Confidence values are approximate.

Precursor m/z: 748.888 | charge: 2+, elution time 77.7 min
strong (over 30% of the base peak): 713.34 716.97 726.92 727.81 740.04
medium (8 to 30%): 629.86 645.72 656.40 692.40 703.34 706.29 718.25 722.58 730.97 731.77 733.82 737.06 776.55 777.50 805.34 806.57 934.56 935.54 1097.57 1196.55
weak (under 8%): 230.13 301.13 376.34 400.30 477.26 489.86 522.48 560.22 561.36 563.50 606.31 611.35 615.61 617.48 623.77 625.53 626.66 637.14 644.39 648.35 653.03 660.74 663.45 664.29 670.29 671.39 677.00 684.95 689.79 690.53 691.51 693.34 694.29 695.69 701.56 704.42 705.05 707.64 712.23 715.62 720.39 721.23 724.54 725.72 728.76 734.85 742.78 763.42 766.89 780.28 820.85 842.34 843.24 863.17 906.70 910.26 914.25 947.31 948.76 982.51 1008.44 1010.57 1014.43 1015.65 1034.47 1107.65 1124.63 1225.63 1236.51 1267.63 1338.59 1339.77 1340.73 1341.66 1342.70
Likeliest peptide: [TMT6plex]-AVYENGFNTPR, probability 99%
Modified residues: a TMT 6/10/11-plex tag on the N-terminus
Chemical formula: C64[13C]4H102N17[15N]O20
Share of listed intensity explained: 23%
Bond coverage: 8 of 10
Protein match: Peroxidasin homolog (Pxdn, Q3UQ28)
Protein positions: 766-776
Taxon: Mus musculus
Order not fixed by the main ion series: G6-F7, P10-R11
Fragment matches:
301.13 → b1
400.30 → b2
563.50 → b3
691.51 → y6
692.40 → b4
740.04 → precursor-H2O++
805.34 → y7
934.56 → y8
1010.57 → b7
1097.57 → y9
1107.65 → b8-NH3
1124.63 → b8
1196.55 → y10
1225.63 → b9

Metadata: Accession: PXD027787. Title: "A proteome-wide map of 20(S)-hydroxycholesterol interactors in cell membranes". Origin (species): Mus musculus. A biotinylated, photoreactive chemoproteomics probe mimicking the osteogenic oxysterol 20(S)-hydroxycholesterol was used to map its protein interactors in membranes of living mouse fibroblasts. Probe pulldowns with competition by 20(S)-hydroxycholesterol and related sterols were quantified by TMT multiplexing or label-free analysis. Experimental condition: strain: NIH3T3; material: cell lysate; extract: biotinylated 20(S)-hydroxycholesterol probe pulldown; method: TMT6plex labelling, real-time search. Proteolytic enzyme: trypsin. How were the ions fragmented? By CID. MS2 resolution: low (0.5 m/z tolerance).